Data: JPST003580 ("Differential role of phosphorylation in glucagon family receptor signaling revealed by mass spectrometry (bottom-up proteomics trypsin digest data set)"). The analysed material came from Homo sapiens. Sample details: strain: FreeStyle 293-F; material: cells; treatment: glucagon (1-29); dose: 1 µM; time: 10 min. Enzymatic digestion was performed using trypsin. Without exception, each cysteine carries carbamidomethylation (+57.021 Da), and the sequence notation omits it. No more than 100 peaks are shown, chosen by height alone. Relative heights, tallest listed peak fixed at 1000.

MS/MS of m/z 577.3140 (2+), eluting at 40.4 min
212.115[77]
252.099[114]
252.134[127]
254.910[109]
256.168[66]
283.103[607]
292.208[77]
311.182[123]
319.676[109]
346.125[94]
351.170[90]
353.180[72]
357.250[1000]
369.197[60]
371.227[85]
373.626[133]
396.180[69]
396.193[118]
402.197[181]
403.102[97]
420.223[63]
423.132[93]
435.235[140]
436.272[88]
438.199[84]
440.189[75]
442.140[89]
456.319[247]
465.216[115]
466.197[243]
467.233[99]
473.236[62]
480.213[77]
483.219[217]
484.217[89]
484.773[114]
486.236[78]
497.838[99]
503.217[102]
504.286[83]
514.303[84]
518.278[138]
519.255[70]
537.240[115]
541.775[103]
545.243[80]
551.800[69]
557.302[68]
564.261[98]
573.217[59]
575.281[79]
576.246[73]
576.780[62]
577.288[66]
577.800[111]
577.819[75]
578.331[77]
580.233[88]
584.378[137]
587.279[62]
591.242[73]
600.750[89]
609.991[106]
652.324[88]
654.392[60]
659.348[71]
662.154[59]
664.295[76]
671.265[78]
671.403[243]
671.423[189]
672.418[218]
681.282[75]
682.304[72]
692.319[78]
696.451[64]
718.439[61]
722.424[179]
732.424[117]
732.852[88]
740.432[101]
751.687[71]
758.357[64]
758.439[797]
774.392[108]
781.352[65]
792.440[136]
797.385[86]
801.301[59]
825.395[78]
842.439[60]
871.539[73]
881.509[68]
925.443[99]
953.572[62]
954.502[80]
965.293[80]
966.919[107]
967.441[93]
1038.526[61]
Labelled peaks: b3 (283.103) | y3 (357.250) | b4 (396.193) | int(NLSS) (402.197) | y8 2+ (436.272) | y4 (456.319) | b5-H2O (465.216) | b5-NH3 (466.197) | b5 (483.219) | y9-NH3 2+ (484.773) | y5 (584.378) | y6-NH3 (654.392) | y6 (671.403) | b7-NH3 (681.282) | y7-H2O (740.432) | y7 (758.439) | b8 (797.385) | y8 (871.539)
Call: [-17.0265]-QGNLSSQVPLK
How sure: 0.99
Also possible: none
Modified residues: cyclisation to pyroglutamate on the N-terminus
Formula: C50H84N14O17
Error: -0.4 ppm
Matched intensity: 38%
Bond coverage: 6 of 10
Organism: Homo sapiens
Neutral mass: 1152.613 Da
Order taken from the database: Q1-N3, P9-K11